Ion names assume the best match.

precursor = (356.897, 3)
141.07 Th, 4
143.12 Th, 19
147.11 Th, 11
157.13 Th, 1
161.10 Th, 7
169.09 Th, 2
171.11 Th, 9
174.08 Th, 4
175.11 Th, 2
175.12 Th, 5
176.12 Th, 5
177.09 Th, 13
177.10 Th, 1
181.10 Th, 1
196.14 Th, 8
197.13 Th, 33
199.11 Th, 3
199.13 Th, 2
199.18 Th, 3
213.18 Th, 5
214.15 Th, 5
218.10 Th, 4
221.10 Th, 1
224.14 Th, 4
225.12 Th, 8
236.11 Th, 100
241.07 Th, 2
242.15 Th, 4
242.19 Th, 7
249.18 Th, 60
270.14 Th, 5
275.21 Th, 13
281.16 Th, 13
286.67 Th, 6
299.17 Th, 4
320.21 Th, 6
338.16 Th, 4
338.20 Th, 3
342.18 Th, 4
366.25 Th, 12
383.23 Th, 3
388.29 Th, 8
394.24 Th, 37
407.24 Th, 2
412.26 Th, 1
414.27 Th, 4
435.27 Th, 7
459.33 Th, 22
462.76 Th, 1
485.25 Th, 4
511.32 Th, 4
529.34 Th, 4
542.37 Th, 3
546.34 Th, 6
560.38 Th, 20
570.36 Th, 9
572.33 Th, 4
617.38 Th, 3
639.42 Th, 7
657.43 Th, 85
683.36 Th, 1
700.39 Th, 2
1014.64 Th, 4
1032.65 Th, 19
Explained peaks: [(147.11, "y1 +K"), (275.21, "y2 +K"), (388.29, "y3 +L"), (459.33, "y4 +A"), (560.38, "y5 +T"), (657.43, "y6 +P"), (414.27, "y8²⁺ +GL"), (242.15, "b2 +QL"), (299.17, "b3 +G"), (412.26, "b4 +L"), (542.37, "y5-H2O"), (639.42, "y6-H2O"), (320.21, "y6-H2O²⁺"), (224.14, "b2-H2O"), (225.12, "b2-NH3"), (281.16, "b3-H2O"), (394.24, "b4-H2O"), (214.15, "a2"), (270.14, "int(PTA)"), (383.23, "int(LPTA)"), (511.32, "int(PTALK)")]
Possible sequences:
1) QLGLPTALKK (prob. 99%)
Formula: C49H89N13O13; Share of listed intensity explained: 40%; Bond coverage: 8 of 9; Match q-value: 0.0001; Precursor neutral mass: 1067.669 Da; Order not fixed by the main ion series: Q1-L2

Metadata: Sample: Mus musculus. Conditions of this sample: material: RNA pull-down eluate from differentiated neuronal cell lysate; extract: desthiobiotinylated RNA affinity purification. Peptides were produced with trypsin as the protease. Data were collected on Q Exactive HF. Processing: isotope clusters collapsed and converted to charge 1; other peaks left as measured.